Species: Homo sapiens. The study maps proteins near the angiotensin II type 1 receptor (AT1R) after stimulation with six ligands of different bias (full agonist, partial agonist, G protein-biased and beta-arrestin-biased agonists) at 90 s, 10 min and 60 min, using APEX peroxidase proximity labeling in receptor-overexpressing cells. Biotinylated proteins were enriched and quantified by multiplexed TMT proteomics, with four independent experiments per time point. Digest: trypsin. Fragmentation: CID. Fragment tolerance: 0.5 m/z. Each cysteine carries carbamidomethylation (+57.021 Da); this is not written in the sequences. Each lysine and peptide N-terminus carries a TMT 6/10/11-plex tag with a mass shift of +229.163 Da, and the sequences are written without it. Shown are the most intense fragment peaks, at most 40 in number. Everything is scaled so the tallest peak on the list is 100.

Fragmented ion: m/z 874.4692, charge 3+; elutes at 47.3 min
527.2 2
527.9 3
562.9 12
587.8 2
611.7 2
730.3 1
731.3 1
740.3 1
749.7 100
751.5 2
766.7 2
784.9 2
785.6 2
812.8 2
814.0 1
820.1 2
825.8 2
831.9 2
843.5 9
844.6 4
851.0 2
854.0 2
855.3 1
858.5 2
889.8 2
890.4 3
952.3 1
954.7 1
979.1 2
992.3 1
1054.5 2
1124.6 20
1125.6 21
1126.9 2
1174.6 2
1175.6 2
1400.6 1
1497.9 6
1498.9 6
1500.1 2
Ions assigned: y10 at 1174.6; y10²⁺ at 587.8; y13 +PPE at 1497.9; y13²⁺ at 749.7; y14²⁺ +A at 784.9; y16²⁺ +PL at 890.4; b5 at 843.5; b7²⁺ +PL at 527.2; b8 +A at 1124.6; b8²⁺ at 562.9; b5 M+1 at 844.6; y13 M+1 at 1498.9
Possible sequences:
- HEYALPLAPPEPEYATPIVER (90%)
Formula: C119[13C]4H186N27[15N]O35
Precursor error: +4.5 ppm
Share of listed intensity explained: 72%
Bonds covered: 4 of 20
Species: Homo sapiens